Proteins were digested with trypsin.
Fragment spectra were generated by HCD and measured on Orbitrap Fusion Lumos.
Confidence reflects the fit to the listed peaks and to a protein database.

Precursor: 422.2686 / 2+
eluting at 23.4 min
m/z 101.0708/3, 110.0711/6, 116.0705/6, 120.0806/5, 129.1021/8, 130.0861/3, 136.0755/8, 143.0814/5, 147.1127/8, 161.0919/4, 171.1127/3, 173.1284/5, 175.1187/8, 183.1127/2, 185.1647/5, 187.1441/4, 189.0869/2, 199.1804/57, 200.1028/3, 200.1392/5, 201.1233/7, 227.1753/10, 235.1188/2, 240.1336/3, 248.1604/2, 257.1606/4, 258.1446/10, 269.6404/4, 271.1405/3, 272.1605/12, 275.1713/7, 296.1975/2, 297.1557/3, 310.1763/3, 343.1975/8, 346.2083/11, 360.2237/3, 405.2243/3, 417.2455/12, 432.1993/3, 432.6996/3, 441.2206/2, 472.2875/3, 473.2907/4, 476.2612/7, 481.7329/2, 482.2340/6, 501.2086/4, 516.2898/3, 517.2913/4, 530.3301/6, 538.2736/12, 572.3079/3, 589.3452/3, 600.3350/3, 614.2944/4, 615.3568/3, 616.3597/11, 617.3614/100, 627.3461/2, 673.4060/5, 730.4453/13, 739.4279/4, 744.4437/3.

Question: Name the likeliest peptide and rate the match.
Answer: LISLAAQK, 99%

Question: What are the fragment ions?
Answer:
ion	m/z
y6	617.3614
a2	199.1804
y7	730.4453
y4	417.2455
internal-SLA	272.1605
y3	346.2083
b2	227.1753
y2-NH3	258.1446
y1-H2O	129.1021
internal-SLAA	343.1975
y1	147.1127
y2	275.1713
internal-IS	201.1233
y5	530.3301
internal-AA	143.0814
internal-IS-CO	173.1284
y2-H2O	257.1606
y6-NH3	600.3350
internal-AAQ	271.1405
y1-NH3	130.0861
imm. Q	101.0708
internal-AQ	200.1028
b3-H2O	296.1975
internal-IS-H2O	183.1127

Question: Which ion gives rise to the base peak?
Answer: The ion observed at m/z 617.3614 is y6. It represents the last 6 residues (SLAAQK), charge 1+.

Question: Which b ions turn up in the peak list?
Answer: b2.